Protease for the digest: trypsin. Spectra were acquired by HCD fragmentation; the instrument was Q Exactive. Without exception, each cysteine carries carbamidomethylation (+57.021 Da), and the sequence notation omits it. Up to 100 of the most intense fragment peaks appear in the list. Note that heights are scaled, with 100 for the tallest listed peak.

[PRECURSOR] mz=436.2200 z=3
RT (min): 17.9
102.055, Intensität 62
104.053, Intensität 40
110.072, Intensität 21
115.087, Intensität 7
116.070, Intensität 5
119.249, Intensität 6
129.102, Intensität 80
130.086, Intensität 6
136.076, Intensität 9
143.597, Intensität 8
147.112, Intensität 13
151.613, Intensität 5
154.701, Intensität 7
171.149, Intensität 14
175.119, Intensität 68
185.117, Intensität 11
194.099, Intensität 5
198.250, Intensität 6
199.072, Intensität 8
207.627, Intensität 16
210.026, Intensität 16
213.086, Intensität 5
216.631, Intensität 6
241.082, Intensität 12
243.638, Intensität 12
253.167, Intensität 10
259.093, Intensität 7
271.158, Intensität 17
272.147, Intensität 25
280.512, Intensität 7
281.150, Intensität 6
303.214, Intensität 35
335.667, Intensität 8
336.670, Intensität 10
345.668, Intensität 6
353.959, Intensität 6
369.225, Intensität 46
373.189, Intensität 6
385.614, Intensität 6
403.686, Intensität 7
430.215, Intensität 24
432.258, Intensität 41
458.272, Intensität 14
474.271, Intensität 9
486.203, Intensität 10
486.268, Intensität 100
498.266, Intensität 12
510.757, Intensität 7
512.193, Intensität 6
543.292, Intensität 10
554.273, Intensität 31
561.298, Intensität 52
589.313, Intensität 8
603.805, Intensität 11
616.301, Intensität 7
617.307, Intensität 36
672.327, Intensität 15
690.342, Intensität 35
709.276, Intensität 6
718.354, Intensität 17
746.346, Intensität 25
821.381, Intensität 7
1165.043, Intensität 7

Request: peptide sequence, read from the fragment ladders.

At charge 3+, a precursor m/z of 436.2200 gives a neutral mass of 1305.638 Da.

y ladder, starting at 19.018 for water plus a proton, read from the C-terminus:
y1 175.119: +156.101 = R
y2 303.214: +128.095 = K
y3 432.258: +129.044 = E
y4 561.298: +129.040 = E
y5 690.342: +129.044 = E
y6 821.381: +131.039 = M
Subtract the last y ion from the whole peptide (MH+): 485.26 = an unread stretch

For the b series, read from the N-terminus and start from a proton (1.007):
b? 486.268: +485.261 = an unread stretch
b? 617.307: +131.039 = M
b? 746.346: +129.039 = E

Together the steps give <485.261>MEEEKR, with each open stretch written as its mass.

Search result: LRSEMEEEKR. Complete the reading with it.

485.261 = LRSE (calculated 485.260)
Total: 1305.635 Da calculated, 1305.638 Da from the precursor.

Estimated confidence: 99%
Peaks accounted for: {"y1": 175.119, "y2": 303.214, "y3": 432.258, "y3(2+)": 216.631, "y4": 561.298, "y4(2+)": 281.150, "y5": 690.342, "y6": 821.381, "b4": 486.268, "b4(2+)": 243.638, "b5": 617.307, "b6": 746.346, "y2-NH3(2+)": 143.597, "y3-H2O(2+)": 207.627, "y4-H2O": 543.292, "y4-H2O(2+)": 272.147, "y5-H2O": 672.327, "y5-H2O(2+)": 336.670, "b2-NH3": 253.167, "a4": 458.272, "a5": 589.313, "a6": 718.354, "precursor-H2O(3+)": 430.215, "internal EE-H2O": 241.082, "internal EE": 259.093, "imm(E)": 102.055, "imm(M)": 104.053}